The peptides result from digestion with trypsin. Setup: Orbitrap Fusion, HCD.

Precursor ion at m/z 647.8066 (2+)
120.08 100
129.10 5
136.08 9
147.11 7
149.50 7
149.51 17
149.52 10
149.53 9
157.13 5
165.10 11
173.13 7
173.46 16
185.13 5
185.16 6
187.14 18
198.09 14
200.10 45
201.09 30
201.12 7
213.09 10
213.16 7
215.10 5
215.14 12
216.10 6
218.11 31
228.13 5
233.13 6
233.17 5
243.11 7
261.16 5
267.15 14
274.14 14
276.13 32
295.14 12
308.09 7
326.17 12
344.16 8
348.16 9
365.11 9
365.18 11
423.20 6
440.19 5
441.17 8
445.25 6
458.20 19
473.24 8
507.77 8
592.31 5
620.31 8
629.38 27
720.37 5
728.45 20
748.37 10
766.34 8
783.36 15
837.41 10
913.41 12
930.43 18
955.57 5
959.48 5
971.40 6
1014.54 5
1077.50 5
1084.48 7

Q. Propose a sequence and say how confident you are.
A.
* GSAQNPDIFFQA, very strong, 99%

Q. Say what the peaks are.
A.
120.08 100 imm. F
129.10 5 ?
136.08 9 ?
147.11 7 ?
149.50 7 ?
149.51 17 ?
149.52 10 ?
149.53 9 ?
157.13 5 ?
165.10 11 ?
173.13 7 ?
173.46 16 ?
185.13 5 ?
185.16 6 ?
187.14 18 ?
198.09 14 b3-H2O
200.10 45 y2-H2O
201.09 30 y2-NH3
201.12 7 ?
213.09 10 ?
213.16 7 ?
215.10 5 ?
215.14 12 ?
216.10 6 b3
218.11 31 y2
228.13 5 ?
233.13 6 ?
233.17 5 ?
243.11 7 ?
261.16 5 ?
267.15 14 ?
274.14 14 ?
276.13 32 ?
295.14 12 ?
308.09 7 ?
326.17 12 internal PDI
344.16 8 b4
348.16 9 y3-NH3
365.11 9 ?
365.18 11 y3
423.20 6 internal FFQ
440.19 5 b5-H2O
441.17 8 b5-NH3
445.25 6 ?
458.20 19 b5
473.24 8 internal PDIF
507.77 8 ?
592.31 5 ?
620.31 8 internal PDIFF
629.38 27 ?
720.37 5 ?
728.45 20 ?
748.37 10 internal PDIFFQ
766.34 8 b8-NH3
783.36 15 b8
837.41 10 y7
913.41 12 b9-NH3
930.43 18 b9
955.57 5 ?
959.48 5 ?
971.40 6 ?
1014.54 5 ?
1077.50 5 b10
1084.48 7 ?